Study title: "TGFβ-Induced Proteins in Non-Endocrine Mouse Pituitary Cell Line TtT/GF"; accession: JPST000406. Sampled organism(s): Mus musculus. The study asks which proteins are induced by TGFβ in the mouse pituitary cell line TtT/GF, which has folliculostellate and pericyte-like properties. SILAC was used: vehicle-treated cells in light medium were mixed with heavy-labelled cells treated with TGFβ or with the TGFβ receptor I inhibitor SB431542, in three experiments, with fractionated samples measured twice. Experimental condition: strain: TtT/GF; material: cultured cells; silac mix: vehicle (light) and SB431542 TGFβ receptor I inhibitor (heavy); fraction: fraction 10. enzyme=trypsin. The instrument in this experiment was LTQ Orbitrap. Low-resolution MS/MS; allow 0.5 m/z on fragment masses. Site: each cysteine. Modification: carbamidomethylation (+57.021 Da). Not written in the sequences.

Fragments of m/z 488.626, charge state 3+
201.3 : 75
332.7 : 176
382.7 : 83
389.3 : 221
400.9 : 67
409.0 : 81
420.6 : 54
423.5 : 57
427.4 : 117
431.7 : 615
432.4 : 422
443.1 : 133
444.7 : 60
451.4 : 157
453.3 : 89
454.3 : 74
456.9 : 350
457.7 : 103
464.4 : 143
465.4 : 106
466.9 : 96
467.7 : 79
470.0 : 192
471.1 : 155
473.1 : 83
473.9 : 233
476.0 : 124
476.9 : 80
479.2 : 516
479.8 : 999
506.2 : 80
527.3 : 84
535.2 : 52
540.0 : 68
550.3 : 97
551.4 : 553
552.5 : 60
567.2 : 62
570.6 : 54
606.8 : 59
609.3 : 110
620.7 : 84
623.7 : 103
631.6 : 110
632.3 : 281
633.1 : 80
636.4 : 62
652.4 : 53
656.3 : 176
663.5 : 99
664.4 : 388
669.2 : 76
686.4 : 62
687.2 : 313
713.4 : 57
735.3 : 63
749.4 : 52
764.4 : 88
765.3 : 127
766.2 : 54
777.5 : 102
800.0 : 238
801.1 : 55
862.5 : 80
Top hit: TVLIMELINNVAK(+6)
Conf.: firm
Alternative assignments: none found
Modified residues: a heavy SILAC label on K13; Chemical formula: C59[13C]6H116N16O19S; Calculated mass: 1462.8525 Da; Intensity explained: 28%; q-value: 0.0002; Measured neutral mass: 1462.856 Da
Annotation:
y5 551.4
y6 664.4
b6 687.2
y11²⁺ 632.3
y7²⁺ 389.3
y6²⁺ 332.7
b12²⁺ 656.3
b4 427.4
b8²⁺ 457.7
y7 777.5
b11²⁺ 620.7
b2 201.3
b7²⁺ 400.9
y5 13C 552.5